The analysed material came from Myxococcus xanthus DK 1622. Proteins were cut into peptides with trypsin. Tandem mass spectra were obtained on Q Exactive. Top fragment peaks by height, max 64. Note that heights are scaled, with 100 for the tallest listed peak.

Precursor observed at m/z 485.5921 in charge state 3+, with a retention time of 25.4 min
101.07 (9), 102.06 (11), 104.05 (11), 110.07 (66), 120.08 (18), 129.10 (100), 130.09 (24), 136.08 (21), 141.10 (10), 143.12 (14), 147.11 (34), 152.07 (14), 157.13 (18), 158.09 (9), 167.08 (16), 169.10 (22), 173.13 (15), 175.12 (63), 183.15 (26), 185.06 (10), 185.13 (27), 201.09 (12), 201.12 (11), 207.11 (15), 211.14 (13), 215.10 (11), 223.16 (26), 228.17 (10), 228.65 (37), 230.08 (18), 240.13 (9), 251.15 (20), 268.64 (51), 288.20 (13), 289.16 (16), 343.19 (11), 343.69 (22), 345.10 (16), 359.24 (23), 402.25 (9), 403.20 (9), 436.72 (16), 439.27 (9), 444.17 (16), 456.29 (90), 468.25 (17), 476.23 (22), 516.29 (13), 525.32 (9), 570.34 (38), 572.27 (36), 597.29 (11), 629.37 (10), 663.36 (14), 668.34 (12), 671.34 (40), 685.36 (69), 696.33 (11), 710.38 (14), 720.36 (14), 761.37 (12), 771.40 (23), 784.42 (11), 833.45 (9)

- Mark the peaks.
  175.12 is y1 +R; 288.20 is y2 +I; 359.24 is y3 +A; 456.29 is y4 +P; 228.65 is y4^2; 570.34 is y5 +N; 685.36 is y6 +D; 343.19 is y6^2; 228.17 is b2 +VK; 572.27 is b5 +NDD; 671.34 is b6 +V; 158.09 is y1-17; 668.34 is y6-17; 211.14 is b2-17; 345.10 is int(NDD); 444.17 is int(NDDV)

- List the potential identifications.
  * VKNDDVVDNPAIR | secure

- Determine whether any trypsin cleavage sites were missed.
  1 left uncut: after K2.